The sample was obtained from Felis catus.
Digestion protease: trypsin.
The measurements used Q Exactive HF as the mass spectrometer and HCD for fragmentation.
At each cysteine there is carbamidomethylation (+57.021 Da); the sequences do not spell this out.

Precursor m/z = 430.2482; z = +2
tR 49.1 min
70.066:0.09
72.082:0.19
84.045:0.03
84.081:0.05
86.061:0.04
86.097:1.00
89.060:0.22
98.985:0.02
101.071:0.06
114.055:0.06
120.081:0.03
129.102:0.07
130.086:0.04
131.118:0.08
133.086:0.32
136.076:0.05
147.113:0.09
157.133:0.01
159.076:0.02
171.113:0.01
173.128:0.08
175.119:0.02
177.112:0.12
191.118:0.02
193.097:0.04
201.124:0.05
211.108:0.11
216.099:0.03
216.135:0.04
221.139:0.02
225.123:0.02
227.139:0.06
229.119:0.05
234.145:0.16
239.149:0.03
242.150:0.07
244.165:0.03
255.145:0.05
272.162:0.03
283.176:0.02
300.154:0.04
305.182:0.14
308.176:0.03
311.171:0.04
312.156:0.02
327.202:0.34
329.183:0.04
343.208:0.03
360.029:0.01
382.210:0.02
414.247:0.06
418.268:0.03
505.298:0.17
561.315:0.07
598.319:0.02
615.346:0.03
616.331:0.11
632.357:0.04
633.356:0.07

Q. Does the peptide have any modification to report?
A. Yes, this peptide carries acetylation on the N-terminus.

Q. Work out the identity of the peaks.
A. 86.10 (Imm-L/I) | 327.20 (a3) | 505.30 (y5) | 234.15 (y2) | 305.18 (y3) | 616.33 (y6-17) | 147.11 (y1) | 129.10 (y1-18) | 633.36 (y6) | 242.15 (int LQ) | 101.07 (Imm-Q) | 227.14 (b2) | 114.06 (b1) | 84.08 (Imm-K-17) | 201.12 (y4-17^2+) | 86.06 (a1) | 329.18 (int LQS) | 311.17 (int LQS-18) | 216.14 (y2-18) | 130.09 (y1-17) | 615.35 (y6-18) | 272.16 (int SLA) | 418.27 (y4) | 308.18 (y6-18^2+) | 84.05 (Imm-Q-17) | 216.10 (int QS) | 159.08 (int AS)

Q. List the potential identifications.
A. [+42.0106]-ALQSLASK
ID confidence: 99%